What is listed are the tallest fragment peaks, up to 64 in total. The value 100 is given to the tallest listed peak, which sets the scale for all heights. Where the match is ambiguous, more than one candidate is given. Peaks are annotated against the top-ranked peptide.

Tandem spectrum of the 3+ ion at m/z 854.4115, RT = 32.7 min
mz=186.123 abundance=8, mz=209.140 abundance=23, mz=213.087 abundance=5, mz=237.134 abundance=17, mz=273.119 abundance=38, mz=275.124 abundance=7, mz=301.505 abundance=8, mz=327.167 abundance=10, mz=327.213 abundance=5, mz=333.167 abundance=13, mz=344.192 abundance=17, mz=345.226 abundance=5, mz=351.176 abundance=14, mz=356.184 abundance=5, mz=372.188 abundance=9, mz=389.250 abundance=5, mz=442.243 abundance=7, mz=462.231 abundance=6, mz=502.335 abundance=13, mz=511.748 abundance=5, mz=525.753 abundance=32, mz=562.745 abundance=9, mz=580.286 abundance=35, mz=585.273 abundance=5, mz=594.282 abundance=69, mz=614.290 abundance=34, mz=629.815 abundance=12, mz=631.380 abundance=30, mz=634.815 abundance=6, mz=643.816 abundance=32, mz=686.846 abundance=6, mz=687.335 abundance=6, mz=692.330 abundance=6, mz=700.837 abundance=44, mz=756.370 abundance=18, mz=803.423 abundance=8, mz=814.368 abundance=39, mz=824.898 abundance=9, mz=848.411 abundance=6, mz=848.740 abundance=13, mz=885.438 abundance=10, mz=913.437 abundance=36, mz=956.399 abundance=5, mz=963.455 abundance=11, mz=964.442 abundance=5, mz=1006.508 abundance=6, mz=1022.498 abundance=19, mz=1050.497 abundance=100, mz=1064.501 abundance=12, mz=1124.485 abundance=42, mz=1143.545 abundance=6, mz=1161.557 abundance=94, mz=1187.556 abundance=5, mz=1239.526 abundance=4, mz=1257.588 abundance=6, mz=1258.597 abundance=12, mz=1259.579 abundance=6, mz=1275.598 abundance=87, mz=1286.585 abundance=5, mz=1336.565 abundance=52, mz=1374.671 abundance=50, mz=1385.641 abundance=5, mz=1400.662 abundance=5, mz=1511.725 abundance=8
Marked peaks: 389.250 = y3, 502.335 = y4, 631.380 = y5, 803.423 = y7, 963.455 = y8, 1064.501 = y9, 1161.557 = y10, 1275.598 = y11, 1374.671 = y12, 1511.725 = y13, 756.370 = y13(2+), 824.898 = y14(2+), 327.213 = b3, 442.243 = b4, 614.290 = b6, 814.368 = b8, 913.437 = b9, 1050.497 = b10, 525.753 = b10(2+), 1187.556 = b11, 594.282 = b11(2+), 643.816 = b12(2+), 1400.662 = b13, 700.837 = b13(2+), 186.123 = y3-18(2+), 1143.545 = y10-18, 1257.588 = y11-18, 585.273 = b11-18(2+), 634.815 = b12-18(2+), 692.330 = b13-17(2+), 885.438 = a9, 1022.498 = a10, 848.411 = prec-18(3+), 848.740 = prec-17(3+), 209.140 = int. VH-28, 237.134 = int. VH, 275.124 = int. HH, 351.176 = int. HVN
Call: GLRDGDAEVHHVNPTC[Carbamidomethyl]GDEITLR (0.99)
Molecular formula: C105H169N35O38S
Precursor error: +1.5 ppm
Cleavages seen: 15 of 22
Species: Streptomyces peucetius
Observed mass: 2560.213 Da
Order taken from the database: G1-R3, G5-D6, A7-E8, G17-D18, T21-R23

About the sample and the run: In terms of species, the sample is from Streptomyces peucetius subsp. caesius. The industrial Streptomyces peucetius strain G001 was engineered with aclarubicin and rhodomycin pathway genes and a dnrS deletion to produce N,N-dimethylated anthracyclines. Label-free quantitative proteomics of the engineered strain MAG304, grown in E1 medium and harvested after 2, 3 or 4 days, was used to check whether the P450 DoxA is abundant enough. Digestion was done with trypsin. Fragmentation was carried out by HCD, with Q Exactive HF as the instrument.